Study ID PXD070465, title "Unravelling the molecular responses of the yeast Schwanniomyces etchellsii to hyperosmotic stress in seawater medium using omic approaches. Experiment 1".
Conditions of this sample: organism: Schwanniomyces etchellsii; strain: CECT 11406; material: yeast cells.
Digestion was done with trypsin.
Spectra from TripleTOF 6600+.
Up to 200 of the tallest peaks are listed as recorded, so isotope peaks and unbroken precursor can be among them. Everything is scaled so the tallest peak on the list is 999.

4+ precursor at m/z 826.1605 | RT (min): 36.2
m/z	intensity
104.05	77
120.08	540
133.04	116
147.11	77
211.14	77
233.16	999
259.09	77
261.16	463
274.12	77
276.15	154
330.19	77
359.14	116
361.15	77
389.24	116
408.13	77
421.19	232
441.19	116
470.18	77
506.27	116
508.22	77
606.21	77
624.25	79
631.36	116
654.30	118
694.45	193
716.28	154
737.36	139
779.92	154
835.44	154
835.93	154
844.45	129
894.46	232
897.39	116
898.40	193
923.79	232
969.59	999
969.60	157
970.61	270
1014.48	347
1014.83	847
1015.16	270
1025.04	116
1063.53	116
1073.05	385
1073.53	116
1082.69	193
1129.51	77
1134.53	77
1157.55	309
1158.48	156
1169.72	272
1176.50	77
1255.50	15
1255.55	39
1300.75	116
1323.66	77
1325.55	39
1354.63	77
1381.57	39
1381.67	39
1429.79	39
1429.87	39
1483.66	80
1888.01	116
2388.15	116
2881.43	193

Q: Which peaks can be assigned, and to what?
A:
m/z 147.11: y1 +K
m/z 276.15: y2 +E
m/z 389.24: y3 +L
m/z 631.36: y5 +EL
m/z 969.60: y8 +PLK
m/z 1082.69: y9 +I
m/z 1169.72: y10 +S
m/z 1300.75: y11 +M
m/z 1429.79: y12 +E
m/z 779.92: y13 2+ +E
m/z 844.45: y14 2+ +E
m/z 1888.01: y16 +TV
m/z 1073.05: y18 2+ +PC[+57.0215]
m/z 2388.15: y20 +NE
m/z 894.46: y23 3+ +GHV
m/z 2881.43: y25 +IS
m/z 1014.48: y26 3+ +C[+57.0215]
m/z 1063.53: y27 3+ +F
m/z 261.16: b2 +LF
m/z 421.19: b3 +C[+57.0215]
m/z 1157.55: b10
m/z 835.44: y14-H2O 2+
m/z 233.16: a2
m/z 211.14: int. IP
m/z 259.09: int. EE
m/z 274.12: int. C[+57.0215]I
m/z 508.22: int. FC[+57.0215]IS
m/z 694.45: int. PLKELL
m/z 104.05: imm M

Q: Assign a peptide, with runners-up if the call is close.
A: LFC[+57.0215]ISGHVNEPC[+57.0215]TVEEEMSIPLKELLEK (confidence 0.99)